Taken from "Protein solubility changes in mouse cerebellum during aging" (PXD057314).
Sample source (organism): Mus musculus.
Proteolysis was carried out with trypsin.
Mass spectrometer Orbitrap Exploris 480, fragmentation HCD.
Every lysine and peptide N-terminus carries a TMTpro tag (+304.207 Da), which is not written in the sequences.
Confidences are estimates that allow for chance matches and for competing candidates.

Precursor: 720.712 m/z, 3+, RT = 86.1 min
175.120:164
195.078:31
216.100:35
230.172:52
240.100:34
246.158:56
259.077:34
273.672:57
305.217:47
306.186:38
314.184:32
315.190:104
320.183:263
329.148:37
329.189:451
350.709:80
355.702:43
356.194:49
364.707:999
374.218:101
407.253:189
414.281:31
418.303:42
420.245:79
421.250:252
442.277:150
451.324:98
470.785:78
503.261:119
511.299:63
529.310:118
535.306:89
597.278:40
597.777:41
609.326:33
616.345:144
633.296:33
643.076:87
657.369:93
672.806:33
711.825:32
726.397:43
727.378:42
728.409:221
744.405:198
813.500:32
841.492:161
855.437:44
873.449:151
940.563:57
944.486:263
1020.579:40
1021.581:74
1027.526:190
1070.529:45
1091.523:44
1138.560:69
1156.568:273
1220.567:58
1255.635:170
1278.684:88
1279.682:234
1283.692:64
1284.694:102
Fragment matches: 175.120 y1 +R; 246.158 y2 +A; 374.218 y3 +Q; 503.261 y4 +E; 616.345 y5 +L; 744.405 y6 +Q; 873.449 y7 +E; 944.486 y8 +A; 1091.523 y9 +M(+15.99); 1220.567 y10 +E; 442.277 b1 +H; 529.310 b2 +S; 657.369 b3 +Q; 329.189 b3²⁺; 728.409 b4 +A; 364.707 b4²⁺; 841.492 b5 +L; 421.250 b5²⁺; 940.563 b6 +V; 470.785 b6²⁺; 535.306 b7²⁺ +E; 726.397 y6-H2O; 727.378 y6-NH3; 855.437 y7-H2O; 1027.526 y9-CH4SO; 1156.568 y10-CH4SO; 1255.635 y11-CH4SO; 511.299 b2-H2O; 320.183 b3-H2O²⁺; 355.702 b4-H2O²⁺; 356.194 b4-NH3²⁺; 414.281 a1; 813.500 a5; 216.100 int. SQ; 329.148 int. AEQ; 305.217 intact tag
ID: HSQALVEM(+15.99)AEQLEQAR [very high]
Bonds covered: 15 of 15
Source protein: Myosin-14 (Myh14, Q6URW6)
Order not shown by the fragments: none